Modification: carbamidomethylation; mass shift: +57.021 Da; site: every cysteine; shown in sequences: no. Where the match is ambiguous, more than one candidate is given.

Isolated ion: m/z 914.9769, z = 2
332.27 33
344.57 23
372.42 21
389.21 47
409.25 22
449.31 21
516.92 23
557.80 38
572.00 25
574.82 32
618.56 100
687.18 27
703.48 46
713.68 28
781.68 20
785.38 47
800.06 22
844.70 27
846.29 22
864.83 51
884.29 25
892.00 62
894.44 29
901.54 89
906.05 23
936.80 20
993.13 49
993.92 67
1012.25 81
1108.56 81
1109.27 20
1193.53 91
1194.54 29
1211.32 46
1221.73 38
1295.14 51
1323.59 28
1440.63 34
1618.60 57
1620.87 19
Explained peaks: y3 +TLR at 389.21, y5 +TQ at 618.56, y7 +FV at 864.83, y9 +DE at 1108.56, y10 +I at 1221.73, b12 at 1440.63, b6-H2O at 703.48, b10-H2O at 1193.53, parent-H2O^2 at 906.05, b10-H2O iso1 at 1194.54
Plausible peptides:
1) YLTETIDEFVTQTLR 99%
Elemental formula: C82H129N19O28; Precursor mass error: +7.5 ppm; Intensity explained: 33%; Bonds covered: 5 of 14; Protein match: Chaperone protein HtpG (htpG, A0A1F2PP15); Organism: Acetobacterium wieringae; Termini: one end was not made by the enzyme

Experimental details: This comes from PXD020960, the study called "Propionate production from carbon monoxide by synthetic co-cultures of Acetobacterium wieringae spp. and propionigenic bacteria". Species listed for the study: Acetobacterium wieringae and Anaerotignum neopropionicum DSM 3847. The study asks how a synthetic co-culture of the carboxydotrophic acetogen Acetobacterium wieringae strain JM and the propionigenic Anaerotignum neopropionicum converts carbon monoxide into propionate. Co-cultures grown on CO with acetate were sampled for proteomics at the acetogenic phase (day 4) and at later propionigenic phases (days 11 and 15); gel lanes were cut into slices and measured separately. Conditions of this sample: strain: Acetobacterium wieringae strain JM + Anaerotignum neopropionicum DSM 3847; material: cell pellet; treatment: carbon monoxide with 20 mM acetate; medium: basal medium with 1 mM formate, 0.1 g/L yeast extract, 20 mM acetate, CO/N2/CO2 (50:30:20) headspace; time: day 4; extract: SDS lysate, in-gel trypsin digest; fraction: gel slice 1. The peptides come from proteins digested with trypsin. Run on LTQ Orbitrap, fragmented with CID. MS2 resolution: low (0.5 m/z tolerance).